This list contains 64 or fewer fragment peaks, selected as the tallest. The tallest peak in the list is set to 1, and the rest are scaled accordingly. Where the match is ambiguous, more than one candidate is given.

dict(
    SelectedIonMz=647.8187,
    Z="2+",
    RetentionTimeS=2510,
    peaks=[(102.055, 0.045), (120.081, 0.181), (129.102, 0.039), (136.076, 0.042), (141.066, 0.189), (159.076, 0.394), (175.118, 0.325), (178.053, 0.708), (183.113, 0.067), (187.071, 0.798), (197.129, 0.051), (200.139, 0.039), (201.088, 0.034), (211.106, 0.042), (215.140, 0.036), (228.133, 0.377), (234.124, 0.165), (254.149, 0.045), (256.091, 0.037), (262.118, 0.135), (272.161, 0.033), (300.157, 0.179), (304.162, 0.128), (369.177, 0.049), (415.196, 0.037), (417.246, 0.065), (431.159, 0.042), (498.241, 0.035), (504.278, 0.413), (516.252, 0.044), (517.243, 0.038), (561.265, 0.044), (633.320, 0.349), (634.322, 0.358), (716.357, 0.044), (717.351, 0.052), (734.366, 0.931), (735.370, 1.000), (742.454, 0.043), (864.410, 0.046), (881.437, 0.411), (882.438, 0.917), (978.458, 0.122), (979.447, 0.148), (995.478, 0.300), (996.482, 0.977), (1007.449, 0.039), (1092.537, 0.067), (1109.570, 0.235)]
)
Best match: GELNFTESLER
Certainty: confident
Molecular formula: C55H87N15O21
Calculated mass: 1293.6201 Da
Error: +2.1 ppm
Intensity explained: 51%
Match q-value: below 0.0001
Source protein: phosphoserine phosphatase (RAM_39705, A0A9R0UD34)
Protein positions: 223-233
Organism: Amycolatopsis mediterranei
Precursor neutral mass: 1293.623 Da
Stretches of unproven order: G1-E2
Matched peaks: 175.118 = y1 | 304.162 = y2 | 417.246 = y3 | 504.278 = y4 | 633.320 = y5 | 734.366 = y6 | 881.437 = y7 | 995.478 = y8 | 498.241 = y8^2 | 187.071 = b2 | 300.157 = b3 | 561.265 = b5 | 716.357 = y6-18 | 864.410 = y7-17 | 978.458 = y8-17 | 159.076 = a2 | 272.161 = a3 | 200.139 = internal-LN-28 | 228.133 = internal-LN | 234.124 = internal-NF-28 | 262.118 = internal-NF | 102.055 = imm. E | 120.081 = imm. F

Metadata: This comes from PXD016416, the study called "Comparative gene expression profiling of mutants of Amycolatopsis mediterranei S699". Source organism: Amycolatopsis mediterranei S699. Experimental condition: material: cells. Digestion was done with trypsin. The mass spectrometer was Q Exactive.